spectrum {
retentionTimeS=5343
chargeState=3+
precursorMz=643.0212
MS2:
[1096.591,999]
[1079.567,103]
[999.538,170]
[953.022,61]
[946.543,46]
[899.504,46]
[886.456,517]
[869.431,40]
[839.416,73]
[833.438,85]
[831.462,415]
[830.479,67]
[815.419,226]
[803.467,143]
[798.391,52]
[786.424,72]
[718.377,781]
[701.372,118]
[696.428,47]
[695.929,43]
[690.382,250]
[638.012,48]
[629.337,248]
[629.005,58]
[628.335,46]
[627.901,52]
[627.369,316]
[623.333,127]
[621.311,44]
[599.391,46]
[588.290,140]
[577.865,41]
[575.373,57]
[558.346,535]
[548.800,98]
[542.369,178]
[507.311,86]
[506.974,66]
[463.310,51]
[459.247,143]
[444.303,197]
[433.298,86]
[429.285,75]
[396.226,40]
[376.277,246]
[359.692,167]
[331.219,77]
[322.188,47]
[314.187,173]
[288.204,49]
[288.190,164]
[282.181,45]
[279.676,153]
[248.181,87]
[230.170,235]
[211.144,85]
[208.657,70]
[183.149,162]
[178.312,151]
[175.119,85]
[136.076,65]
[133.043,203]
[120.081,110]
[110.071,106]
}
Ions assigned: y1 175.119 | y2 322.188 | y3 459.247 | y4 588.290 | y5 701.372 | y6 815.419 | y7 886.456 | y8 999.538 | y9 1096.591 | y9(2+) 548.800 | b1 331.219 | b2 444.303 | b3 558.346 | b4 718.377 | b5 831.462 | y6-17 798.391 | y7-17 869.431 | y9-17 1079.567 | a4 690.382 | a5 803.467 | internal LP-28 183.149 | internal LP 211.144 | internal PIA 282.181 | internal PIAN 396.226 | imm H 110.071 | imm F 120.081 | imm C(cam) 133.043 | intact tag 230.170
Likeliest peptide: (tmt)-TLNC(cam)LPIANIEHFR (confidence 0.99)
Modified residues: a TMT 6/10/11-plex tag on the N-terminus and carbamidomethylation on C4 | Chemical formula: C83[13C]4H140N23[15N]O23S | Error: +3.6 ppm | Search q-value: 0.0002 | Residues whose order the peaks leave open: none

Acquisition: The material is from Arabidopsis thaliana. Digestion was done with trypsin. The measurements used Orbitrap Fusion Lumos as the mass spectrometer and HCD for fragmentation.